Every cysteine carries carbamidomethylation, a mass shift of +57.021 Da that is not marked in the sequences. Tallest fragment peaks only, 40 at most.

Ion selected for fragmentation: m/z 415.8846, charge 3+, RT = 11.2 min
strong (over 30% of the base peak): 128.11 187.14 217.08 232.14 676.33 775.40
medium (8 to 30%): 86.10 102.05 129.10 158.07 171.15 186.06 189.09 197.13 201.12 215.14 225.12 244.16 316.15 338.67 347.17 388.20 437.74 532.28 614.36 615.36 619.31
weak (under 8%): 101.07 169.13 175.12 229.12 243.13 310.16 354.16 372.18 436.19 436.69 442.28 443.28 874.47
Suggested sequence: [Acetyl]-LSEVVGSGKDGR
Estimated confidence: favoured
Measured neutral mass: 1244.632 Da
Fragment matches: 86.10 (imm L/I); 102.05 (imm E); 128.11 (a1); 175.12 (y1); 189.09 (SE-CO internal); 201.12 (EV-CO internal); 215.14 (a2); 217.08 (SE internal); 225.12 (b2-H2O); 229.12 (EV internal); 232.14 (y2); 243.13 (b2); 310.16 (y6++); 316.15 (SEV internal); 338.67 (y7++); 347.17 (y3); 354.16 (b3-H2O); 372.18 (b3); 388.20 (y8++); 437.74 (y9++); 532.28 (y5); 619.31 (y6); 676.33 (y7); 775.40 (y8); 874.47 (y9)

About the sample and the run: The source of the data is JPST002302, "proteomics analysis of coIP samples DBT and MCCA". The sample originates from Mus musculus. Recorded for this sample: genotype: wild type; treatment: anti-DBT antibody pull-down. The proteins were cleaved with trypsin. The fragmentation method was HCD, and the measurements were made on Q Exactive.